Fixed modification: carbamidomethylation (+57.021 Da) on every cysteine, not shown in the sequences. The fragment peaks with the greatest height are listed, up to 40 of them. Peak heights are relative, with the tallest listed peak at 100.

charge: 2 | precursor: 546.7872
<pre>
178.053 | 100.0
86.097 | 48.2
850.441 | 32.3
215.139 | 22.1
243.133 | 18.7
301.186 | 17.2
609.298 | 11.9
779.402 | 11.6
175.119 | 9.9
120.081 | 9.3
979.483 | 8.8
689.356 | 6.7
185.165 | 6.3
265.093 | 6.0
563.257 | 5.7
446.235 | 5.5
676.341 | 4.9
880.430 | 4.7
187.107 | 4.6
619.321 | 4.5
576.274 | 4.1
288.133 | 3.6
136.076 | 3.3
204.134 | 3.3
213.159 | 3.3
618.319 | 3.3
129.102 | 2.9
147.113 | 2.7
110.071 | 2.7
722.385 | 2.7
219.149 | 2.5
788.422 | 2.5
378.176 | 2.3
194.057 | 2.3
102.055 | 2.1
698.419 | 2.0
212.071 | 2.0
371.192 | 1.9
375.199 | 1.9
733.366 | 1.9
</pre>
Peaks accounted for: 175.119 y1 +R; 375.199 y3 +AE; 446.235 y4 +A; 609.298 y5 +Y; 722.385 y6 +L; 779.402 y7 +G; 850.441 y8 +A; 979.483 y9 +E; 243.133 b2 +IE; 371.192 b4 +AG; 215.139 a2; 86.097 imm(L/I); 102.055 imm(E); 136.076 imm(Y)
Assignment: IEAGLYAAER
Confidence: 0.99
Runners-up: -
PTMs: none
Formula: C48H77N13O16
Calculated monoisotopic mass: 1091.5611 Da
Precursor mass error: -1.2 ppm
Backbone bonds with an ion: 8 of 9
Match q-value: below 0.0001
From protein: RNA polymerase sigma factor SigA (sigA, A0A9R0NUY9)
Position in protein: 192-201
Organism: Amycolatopsis mediterranei
Residues the ladder does not order: A8-E9

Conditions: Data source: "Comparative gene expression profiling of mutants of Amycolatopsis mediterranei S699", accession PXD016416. The sample under study is from Amycolatopsis mediterranei S699. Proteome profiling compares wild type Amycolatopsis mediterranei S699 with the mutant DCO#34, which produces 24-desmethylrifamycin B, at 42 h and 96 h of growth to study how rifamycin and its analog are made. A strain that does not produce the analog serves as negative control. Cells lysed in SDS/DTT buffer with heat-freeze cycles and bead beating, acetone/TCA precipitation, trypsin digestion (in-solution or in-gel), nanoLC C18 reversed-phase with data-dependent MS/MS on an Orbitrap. Recorded for this sample: material: cells. The sample was digested using trypsin. Acquisition was done on Q Exactive.